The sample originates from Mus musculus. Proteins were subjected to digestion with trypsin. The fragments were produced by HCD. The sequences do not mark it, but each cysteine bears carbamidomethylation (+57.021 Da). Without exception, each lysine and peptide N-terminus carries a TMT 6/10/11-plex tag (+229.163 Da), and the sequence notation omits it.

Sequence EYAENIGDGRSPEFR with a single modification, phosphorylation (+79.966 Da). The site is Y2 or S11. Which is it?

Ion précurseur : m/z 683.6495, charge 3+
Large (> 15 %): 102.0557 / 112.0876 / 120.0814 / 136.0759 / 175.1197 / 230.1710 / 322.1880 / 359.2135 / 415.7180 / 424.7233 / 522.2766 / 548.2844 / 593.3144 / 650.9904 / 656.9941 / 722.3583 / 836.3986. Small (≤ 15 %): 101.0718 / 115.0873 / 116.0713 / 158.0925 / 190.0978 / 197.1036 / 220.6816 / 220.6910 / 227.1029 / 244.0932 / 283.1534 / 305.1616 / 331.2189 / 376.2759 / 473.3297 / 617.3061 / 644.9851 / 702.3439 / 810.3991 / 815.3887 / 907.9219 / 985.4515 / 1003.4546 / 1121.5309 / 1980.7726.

It is S11, and not Y2, that fits b3 at 593.3144, b4 at 722.3583 and b5 at 836.3986. The site is S11, that is, EYAENIGDGRS[Phospho]PEFR.

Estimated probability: 0.99
Matched peaks: 322.1880 y2, 230.1710 whole tag, 650.9904 precursor-H3PO4+++, 548.2844 y4, 175.1197 y1, 722.3583 b4, 593.3144 b3, 836.3986 b5, 359.2135 b1, 415.7180 y7-H3PO4++, 522.2766 b2, 120.0814 immonium F, 112.0876 immonium R-NH3, 102.0557 immonium E, 136.0759 immonium Y, 305.1616 y2-NH3, 1121.5309 b8, 702.3439 b11-H3PO4++, 617.3061 y5-H3PO4, 331.2189 a1, 815.3887 b13-H3PO4++, 158.0925 y1-NH3, 244.0932 int(EN), 227.1029 int(PE)